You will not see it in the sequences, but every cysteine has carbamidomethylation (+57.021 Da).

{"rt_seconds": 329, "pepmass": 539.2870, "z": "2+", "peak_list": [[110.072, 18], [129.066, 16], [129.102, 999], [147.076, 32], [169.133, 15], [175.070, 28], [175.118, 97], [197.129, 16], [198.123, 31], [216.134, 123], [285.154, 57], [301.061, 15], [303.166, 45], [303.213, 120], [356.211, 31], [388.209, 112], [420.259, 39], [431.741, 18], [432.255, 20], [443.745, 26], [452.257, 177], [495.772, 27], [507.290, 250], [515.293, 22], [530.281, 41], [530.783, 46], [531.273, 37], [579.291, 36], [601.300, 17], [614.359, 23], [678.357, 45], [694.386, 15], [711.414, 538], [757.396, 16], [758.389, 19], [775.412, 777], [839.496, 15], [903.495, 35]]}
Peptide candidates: {"SSKPVM[Oxidation]EKR": "almost certain, 99%"}
Modified residues: oxidation on M6 | Chemical formula: C44H80N14O15S | Theoretical neutral mass: 1076.5648 Da | Source protein: Transcription factor HES-4 (HES4, Q9HCC6) | Measured neutral mass: 1076.559 Da | Order not shown by the fragments: none
Ions assigned: 175.118 [y1+ +R], 303.213 [y2+ +K], 432.255 [y3+ +E], 579.291 [y4+ +M[Oxidation]], 678.357 [y5+ +V], 775.412 [y6+ +P], 388.209 [y6++], 452.257 [y7++ +K], 495.772 [y8++ +S], 175.070 [b2+ +SS], 303.166 [b3+ +K], 515.293 [y4-CH4SO+], 614.359 [y5-CH4SO+], 711.414 [y6-CH4SO+], 757.396 [y6-H2O+], 758.389 [y6-NH3+], 356.211 [y6-CH4SO++], 420.259 [y7-CH4SO++], 443.745 [y7-NH3++], 285.154 [b3-H2O+], 147.076 [a2+], 507.290 [prec-CH4SO++], 530.281 [prec-H2O++], 169.133 [internal PV-CO], 197.129 [internal PV], 198.123 [internal SK-H2O], 216.134 [internal SK], 601.300 [internal PVM[Oxidation]EK], 530.783 [prec-H2O++ 13C]

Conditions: In terms of species, the sample is from Homo sapiens. Recorded for this sample: strain: HCC1143; material: cells; extract: HLA class I bound peptides (immunoprecipitation); method: Q Exactive. The method of fragmentation was HCD.